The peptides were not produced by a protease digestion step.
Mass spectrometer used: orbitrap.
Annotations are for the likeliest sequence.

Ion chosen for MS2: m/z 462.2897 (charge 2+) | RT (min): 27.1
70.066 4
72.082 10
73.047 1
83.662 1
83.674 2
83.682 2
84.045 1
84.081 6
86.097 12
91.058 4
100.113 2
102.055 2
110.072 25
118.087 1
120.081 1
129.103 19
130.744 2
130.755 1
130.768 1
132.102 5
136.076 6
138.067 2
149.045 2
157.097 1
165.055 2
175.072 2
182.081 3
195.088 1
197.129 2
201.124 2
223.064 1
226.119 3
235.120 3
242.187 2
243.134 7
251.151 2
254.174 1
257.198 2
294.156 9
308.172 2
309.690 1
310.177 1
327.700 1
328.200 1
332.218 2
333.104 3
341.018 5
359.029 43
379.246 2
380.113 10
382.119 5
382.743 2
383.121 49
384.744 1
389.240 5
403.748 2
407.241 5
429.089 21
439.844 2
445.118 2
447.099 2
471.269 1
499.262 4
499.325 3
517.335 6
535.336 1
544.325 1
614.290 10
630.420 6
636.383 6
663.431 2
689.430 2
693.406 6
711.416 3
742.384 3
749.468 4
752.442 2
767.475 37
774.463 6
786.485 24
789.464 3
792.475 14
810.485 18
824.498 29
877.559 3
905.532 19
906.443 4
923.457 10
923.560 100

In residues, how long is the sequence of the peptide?
Length: 8 residues.

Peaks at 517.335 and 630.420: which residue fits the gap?
The residue mass of leucine or isoleucine (L/I) is 113.084, which matches the gap of 113.085.

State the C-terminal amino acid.
It is leucine or isoleucine (L/I).

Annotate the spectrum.
y1 132.102, y3 389.240, y4 517.335, y5 630.420, y6 767.475, y7 824.498, b2 157.097, b3 294.156, b4 407.241, b5 535.336, b6 663.431, b6²⁺ 332.218, b7 792.475, y2-H2O 243.134, y4-H2O 499.325, y6-H2O 749.468, y7-H2O²⁺ 403.748, b7-H2O 774.463, a2 129.103, a4 379.246, internal GHL 308.172, imm V 72.082, imm E-H2O 84.045, imm K-NH3 84.081, imm L/I 86.097, imm E 102.055, imm H 110.072

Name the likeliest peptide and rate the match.
VGHLKKEL
Confidence in the match: almost certain

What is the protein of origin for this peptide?
Helicase-like transcription factor (HLTF, Q14527), residues 108 to 115.

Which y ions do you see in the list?
y1, y3, y4, y5, y6 and y7.

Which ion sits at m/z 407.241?
The peak at m/z 407.241 belongs to b4, i.e. the first 4 residues (VGHL), charge 1+.

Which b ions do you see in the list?
b2, b3, b4, b5, b6 and b7.